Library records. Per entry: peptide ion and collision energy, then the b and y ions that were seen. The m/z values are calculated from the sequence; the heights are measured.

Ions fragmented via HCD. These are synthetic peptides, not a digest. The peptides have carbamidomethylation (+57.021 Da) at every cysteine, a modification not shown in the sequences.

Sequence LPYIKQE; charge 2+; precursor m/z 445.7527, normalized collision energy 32
148.060 130 y1
211.144 130 b2
276.119 190 y2
374.207 230 b3
389.211 999 y6^2
404.214 480 y3
517.298 430 y4
680.361 440 y5
777.414 250 y6

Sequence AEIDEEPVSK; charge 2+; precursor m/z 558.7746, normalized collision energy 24
147.113 90 y1
201.087 819 b2
234.145 90 y2
314.171 120 b3
402.193 20 y7^2
429.198 60 b4
430.266 220 y4
458.735 410 y8^2
523.256 30 y9^2
687.283 50 b6
688.351 300 y6
803.378 979 y7
883.404 40 b8
916.462 999 y8

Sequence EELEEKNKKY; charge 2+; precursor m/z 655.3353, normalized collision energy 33
182.081 120 y1
259.092 999 b2
310.176 569 y2
372.177 300 b3
438.271 140 y3
501.219 170 b4
526.293 629 y8^2
552.314 210 y4
564.798 859 b9^2
590.814 160 y9^2
680.409 320 y5
809.452 300 y6
872.400 140 b7
938.494 490 y7
1000.495 130 b8
1051.578 300 y8

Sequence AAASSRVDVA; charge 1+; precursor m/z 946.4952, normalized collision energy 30
301.151 40 b4
544.284 170 b6
559.320 30 y5
643.352 50 b7
646.352 20 y6
733.384 20 y7
758.379 999 b8
804.421 20 y8
857.448 190 b9
875.458 220 y9

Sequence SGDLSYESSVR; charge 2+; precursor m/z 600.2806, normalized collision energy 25
145.061 80 b2
175.119 40 y1
260.088 799 b3
274.187 20 y2
361.219 60 y3
373.172 170 b4
414.198 30 y7^2
448.251 210 y4
460.204 160 b5
470.740 40 y8^2
528.254 20 y9^2
577.294 340 y5
623.267 30 b6
740.357 609 y6
752.310 20 b7
827.389 999 y7
940.473 150 y8
1055.500 40 y9

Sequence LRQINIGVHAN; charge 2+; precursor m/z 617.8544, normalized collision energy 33
133.061 90 y1
204.098 20 y2
270.192 40 b2
341.157 390 y3
369.735 20 b6^2
398.251 80 b3
440.225 20 y4
447.780 30 b8^2
497.247 70 y5
511.335 30 b4
516.309 689 b9^2
551.828 280 b10^2
610.331 30 y6
625.378 90 b5
724.374 20 y7
738.462 90 b6
795.484 240 b7
894.552 999 b8
965.516 20 y9
1031.611 30 b9

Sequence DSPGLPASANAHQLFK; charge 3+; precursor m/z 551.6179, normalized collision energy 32
147.113 70 y1
203.066 70 b2
268.166 200 y4^2
294.181 80 y2
336.695 10 y5^2
357.140 50 b4
372.214 10 y6^2
407.265 30 y3
429.235 20 y7^2
464.754 20 y8^2
470.225 30 b5
508.270 110 y9^2
535.324 40 y4
543.788 80 y10^2
592.315 999 y11^2
648.857 70 y12^2
672.383 80 y5
677.367 70 y13^2
725.894 90 y14^2
743.420 50 y6
857.463 70 y7
928.500 50 y8
1015.532 130 y9
1086.569 70 y10
1183.622 100 y11